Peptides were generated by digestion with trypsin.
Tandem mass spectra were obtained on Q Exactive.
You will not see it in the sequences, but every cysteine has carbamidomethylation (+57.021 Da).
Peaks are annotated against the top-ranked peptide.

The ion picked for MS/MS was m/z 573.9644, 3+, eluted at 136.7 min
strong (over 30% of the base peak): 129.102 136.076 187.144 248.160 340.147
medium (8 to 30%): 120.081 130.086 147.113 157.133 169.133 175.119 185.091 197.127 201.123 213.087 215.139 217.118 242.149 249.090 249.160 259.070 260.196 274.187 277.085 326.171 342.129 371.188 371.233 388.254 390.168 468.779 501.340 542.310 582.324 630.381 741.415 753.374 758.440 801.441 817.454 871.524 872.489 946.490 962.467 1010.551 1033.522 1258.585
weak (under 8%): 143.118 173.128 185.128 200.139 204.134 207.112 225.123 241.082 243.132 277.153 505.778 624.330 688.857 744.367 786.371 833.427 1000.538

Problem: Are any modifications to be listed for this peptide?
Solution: No.

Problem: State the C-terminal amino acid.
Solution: Lysine, K.

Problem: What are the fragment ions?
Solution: 147.113 y1 +K; 248.160 y2 +T; 817.454 y7; 946.490 y8 +E; 1033.522 y9 +S; 624.330 y11++ +TL; 688.857 y12++ +E; 753.374 y13++ +E; 215.139 b2 +TL; 129.102 y1-H2O; 130.086 y1-NH3; 744.367 y13-H2O++; 197.127 b2-H2O; 326.171 b3-H2O; 187.144 a2

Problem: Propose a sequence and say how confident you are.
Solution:
1. TLEETLSEAQRVDTK: 99%

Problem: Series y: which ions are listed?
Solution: y1, y2, y7, y8, y9, y11, y12 and y13.

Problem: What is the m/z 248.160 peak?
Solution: m/z 248.160: y2, the last 2 residues (TK), charge 1+.

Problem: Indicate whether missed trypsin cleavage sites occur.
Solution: 1; cleavage was missed after R11.